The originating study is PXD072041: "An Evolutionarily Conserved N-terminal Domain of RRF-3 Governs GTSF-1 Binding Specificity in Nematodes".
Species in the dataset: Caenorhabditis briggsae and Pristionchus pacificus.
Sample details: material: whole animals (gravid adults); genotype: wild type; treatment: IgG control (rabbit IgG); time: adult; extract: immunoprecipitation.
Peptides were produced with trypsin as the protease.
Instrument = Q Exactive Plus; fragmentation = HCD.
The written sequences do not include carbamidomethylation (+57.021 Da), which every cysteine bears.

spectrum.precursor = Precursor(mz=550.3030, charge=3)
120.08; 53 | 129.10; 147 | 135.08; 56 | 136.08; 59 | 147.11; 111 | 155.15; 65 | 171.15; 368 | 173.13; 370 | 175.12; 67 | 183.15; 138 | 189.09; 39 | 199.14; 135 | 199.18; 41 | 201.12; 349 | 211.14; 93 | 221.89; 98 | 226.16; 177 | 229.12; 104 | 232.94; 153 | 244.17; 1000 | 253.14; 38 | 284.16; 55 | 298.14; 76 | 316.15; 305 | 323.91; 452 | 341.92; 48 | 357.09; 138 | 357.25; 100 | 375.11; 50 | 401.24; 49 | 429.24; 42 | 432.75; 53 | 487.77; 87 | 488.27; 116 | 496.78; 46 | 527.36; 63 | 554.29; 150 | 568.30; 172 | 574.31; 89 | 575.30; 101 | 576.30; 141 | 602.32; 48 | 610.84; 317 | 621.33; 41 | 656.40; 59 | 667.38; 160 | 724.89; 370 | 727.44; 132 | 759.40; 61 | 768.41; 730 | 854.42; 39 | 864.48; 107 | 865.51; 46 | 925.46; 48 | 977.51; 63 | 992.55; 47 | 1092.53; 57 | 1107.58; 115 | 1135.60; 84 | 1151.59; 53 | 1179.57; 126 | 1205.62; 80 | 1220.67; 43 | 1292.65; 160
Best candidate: ISDILDQHAEGLLPK
Estimated confidence: confident
PTMs: none; Formula: C73H121N19O24; From protein: Acetyl-CoA carboxylase (WBGene00095227, A0A2A6CU41); Location: 937-951; Organism: Pristionchus pacificus; Measured neutral mass: 1647.887 Da; Order not shown by the fragments: none
Fragment matches: [(147.11, "y1"), (244.17, "y2"), (357.25, "y3"), (527.36, "y5"), (656.40, "y6"), (727.44, "y7"), (432.75, "y8++"), (992.55, "y9"), (496.78, "y9++"), (1107.58, "y10"), (554.29, "y10++"), (1220.67, "y11"), (610.84, "y11++"), (667.38, "y12++"), (724.89, "y13++"), (768.41, "y14++"), (201.12, "b2"), (316.15, "b3"), (429.24, "b4"), (1179.57, "b11"), (1292.65, "b12"), (129.10, "y1-H2O"), (226.16, "y2-H2O"), (487.77, "y9-H2O++"), (488.27, "y9-NH3++"), (602.32, "y11-NH3++"), (759.40, "y14-H2O++"), (298.14, "b3-H2O"), (173.13, "a2"), (401.24, "a4"), (183.15, "internal-LP-CO"), (211.14, "internal-LP"), (229.12, "internal-DI")]